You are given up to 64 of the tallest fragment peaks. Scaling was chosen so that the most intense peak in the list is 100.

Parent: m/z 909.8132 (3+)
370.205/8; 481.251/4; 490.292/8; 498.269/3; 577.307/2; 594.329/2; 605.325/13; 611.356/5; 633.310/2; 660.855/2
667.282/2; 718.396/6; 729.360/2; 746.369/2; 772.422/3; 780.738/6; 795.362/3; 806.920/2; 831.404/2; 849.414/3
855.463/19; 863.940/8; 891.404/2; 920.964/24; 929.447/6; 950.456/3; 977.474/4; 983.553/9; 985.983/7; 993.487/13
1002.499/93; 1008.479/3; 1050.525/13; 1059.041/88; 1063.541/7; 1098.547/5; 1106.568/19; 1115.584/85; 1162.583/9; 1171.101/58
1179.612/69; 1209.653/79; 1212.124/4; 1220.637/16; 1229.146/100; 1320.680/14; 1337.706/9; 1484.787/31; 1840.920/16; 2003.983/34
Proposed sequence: NGVVQLIYNNQFQPEKHIDETLK, 0.99
Explained intensity: 92%
Bond coverage: 16 of 22
Annotated peaks:
370.205/8 [b(4)]; 481.251/4 [?]; 490.292/8 [y(4)]; 498.269/3 [b(5)]; 577.307/2 [?]; 594.329/2 [b(6)-NH3]; 605.325/13 [y(5)]; 611.356/5 [b(6)]; 633.310/2 [?]; 660.855/2 [y(11)-NH3^2+]
667.282/2 [?]; 718.396/6 [y(6)]; 729.360/2 [?]; 746.369/2 [?]; 772.422/3 [?]; 780.738/6 [?]; 795.362/3 [?]; 806.920/2 [y(13)^2+]; 831.404/2 [?]; 849.414/3 [?]
855.463/19 [y(7)]; 863.940/8 [y(14)^2+]; 891.404/2 [?]; 920.964/24 [y(15)^2+]; 929.447/6 [?]; 950.456/3 [?]; 977.474/4 [?]; 983.553/9 [y(8)]; 985.983/7 [?]; 993.487/13 [y(16)-H2O^2+]
1002.499/93 [y(16)^2+]; 1008.479/3 [?]; 1050.525/13 [y(17)-NH3^2+]; 1059.041/88 [y(17)^2+]; 1063.541/7 [?]; 1098.547/5 [b(10)-NH3]; 1106.568/19 [y(18)-H2O^2+]; 1115.584/85 [b(10)]; 1162.583/9 [?]; 1171.101/58 [y(19)-NH3^2+]
1179.612/69 [y(19)^2+]; 1209.653/79 [y(10)]; 1212.124/4 [?]; 1220.637/16 [y(20)-NH3^2+]; 1229.146/100 [y(20)^2+]; 1320.680/14 [y(11)-NH3]; 1337.706/9 [y(11)]; 1484.787/31 [y(12)]; 1840.920/16 [y(15)]; 2003.983/34 [y(16)]

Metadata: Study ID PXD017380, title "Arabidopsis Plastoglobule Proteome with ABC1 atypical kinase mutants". The sample was obtained from Arabidopsis thaliana. The peptides come from proteins digested with trypsin. Instrument: Q Exactive.